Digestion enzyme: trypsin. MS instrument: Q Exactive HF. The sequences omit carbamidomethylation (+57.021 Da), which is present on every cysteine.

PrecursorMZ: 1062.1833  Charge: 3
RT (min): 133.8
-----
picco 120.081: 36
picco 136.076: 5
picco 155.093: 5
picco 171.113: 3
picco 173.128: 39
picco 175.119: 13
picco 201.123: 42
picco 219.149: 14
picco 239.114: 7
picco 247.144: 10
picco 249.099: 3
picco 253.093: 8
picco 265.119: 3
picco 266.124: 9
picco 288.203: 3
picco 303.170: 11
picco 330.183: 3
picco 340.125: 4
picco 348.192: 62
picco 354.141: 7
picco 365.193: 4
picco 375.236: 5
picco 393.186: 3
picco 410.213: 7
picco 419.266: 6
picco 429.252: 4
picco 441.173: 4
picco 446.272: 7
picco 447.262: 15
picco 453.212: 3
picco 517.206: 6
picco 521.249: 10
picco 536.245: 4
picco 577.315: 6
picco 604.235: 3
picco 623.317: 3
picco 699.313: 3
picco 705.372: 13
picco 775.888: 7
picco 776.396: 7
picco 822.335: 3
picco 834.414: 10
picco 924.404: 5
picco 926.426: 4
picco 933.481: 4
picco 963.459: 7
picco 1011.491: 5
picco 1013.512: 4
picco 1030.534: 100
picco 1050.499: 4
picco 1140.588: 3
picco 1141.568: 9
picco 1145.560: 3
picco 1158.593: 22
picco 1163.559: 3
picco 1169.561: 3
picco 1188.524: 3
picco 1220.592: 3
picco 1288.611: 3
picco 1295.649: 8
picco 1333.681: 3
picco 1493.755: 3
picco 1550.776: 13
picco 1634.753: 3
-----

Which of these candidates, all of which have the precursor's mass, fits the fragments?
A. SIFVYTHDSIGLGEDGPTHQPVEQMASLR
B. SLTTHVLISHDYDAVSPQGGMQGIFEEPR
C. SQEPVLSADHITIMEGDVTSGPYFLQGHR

A, sequence SIFVYTHDSIGLGEDGPTHQPVEQMASLR. Matched b and y ions by option: 22 for A, 6 for B and 1 for C.

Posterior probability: 0.99
Labelled peaks: 120.08 immonium F; 136.08 immonium Y; 171.11 int. IG; 173.13 a2+; 175.12 y1+; 201.12 b2+; 219.15 int. FV-CO; 239.11 int. TH; 247.14 int. FV; 253.09 int. HD; 265.12 int. YT; 266.12 int. HQ; 288.20 y2+; 330.18 b3-H2O+; 340.13 int. HDS; 348.19 b3+; 354.14 int. THD; 375.24 y3+; 393.19 int. GPTH; 419.27 a4+; 429.25 b4-H2O+; 441.17 int. THDS; 446.27 y4+; 447.26 b4+; 453.21 int. HDSI; 517.21 int. YTHD; 577.32 y5+; 705.37 y6+; 775.89 y14++; 776.40 y14++ 13C; 834.41 y7+; 933.48 y8+; 963.46 b8+; 1011.49 y19++; 1013.51 y9-NH3+; 1030.53 y9+; 1050.50 b9+; 1140.59 y10-H2O+; 1141.57 y10-NH3+; 1145.56 b10-H2O+; 1158.59 y10+; 1220.59 b11+; 1295.65 y11+; 1333.68 b12+; 1493.76 y13+; 1550.78 y14+